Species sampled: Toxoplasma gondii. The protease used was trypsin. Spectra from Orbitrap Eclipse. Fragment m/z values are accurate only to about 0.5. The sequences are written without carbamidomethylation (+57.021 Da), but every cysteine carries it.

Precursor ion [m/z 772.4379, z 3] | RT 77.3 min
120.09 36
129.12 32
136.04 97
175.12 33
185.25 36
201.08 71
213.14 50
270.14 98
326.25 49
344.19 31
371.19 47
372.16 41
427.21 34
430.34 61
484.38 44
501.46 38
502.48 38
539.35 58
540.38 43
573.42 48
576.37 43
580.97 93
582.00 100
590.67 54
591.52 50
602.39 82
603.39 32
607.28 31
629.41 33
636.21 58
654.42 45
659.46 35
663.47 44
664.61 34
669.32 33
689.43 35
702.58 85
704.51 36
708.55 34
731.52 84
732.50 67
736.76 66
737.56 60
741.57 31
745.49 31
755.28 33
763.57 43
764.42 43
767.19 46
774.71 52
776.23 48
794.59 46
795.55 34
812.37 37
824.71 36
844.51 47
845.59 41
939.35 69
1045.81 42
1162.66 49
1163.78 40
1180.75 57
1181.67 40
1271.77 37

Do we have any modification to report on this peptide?
No.

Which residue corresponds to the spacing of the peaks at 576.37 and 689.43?
Gap 113.06: leucine or isoleucine (L/I), residue mass 113.08.

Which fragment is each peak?
- 175.12: y1+
- 430.34: y4+
- 501.46: y5+
- 602.39: y6+
- 731.52: y7+
- 844.51: y8+
- 636.21: y12++
- 580.97: y16+++
- 939.35: y17++
- 213.14: b2+
- 326.25: b3+
- 576.37: b5+
- 689.43: b6+
- 1045.81: b9+
- 736.76: b13++
- 185.25: a2+
- 603.39: y6+ isotope

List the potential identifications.
VLLLHLDKLPAEELETAPASR (almost certain)

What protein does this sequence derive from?
Sporozoite protein with an altered thrombospondin repeat SPATR (TGME49_293900, A0A125YR89), residues 291 to 311.

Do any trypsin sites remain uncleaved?
Yes; the enzyme missed 1, after K8.

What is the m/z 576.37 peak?
Identity of m/z 576.37: b5+ - the first 5 residues (VLLLH), charge 1+.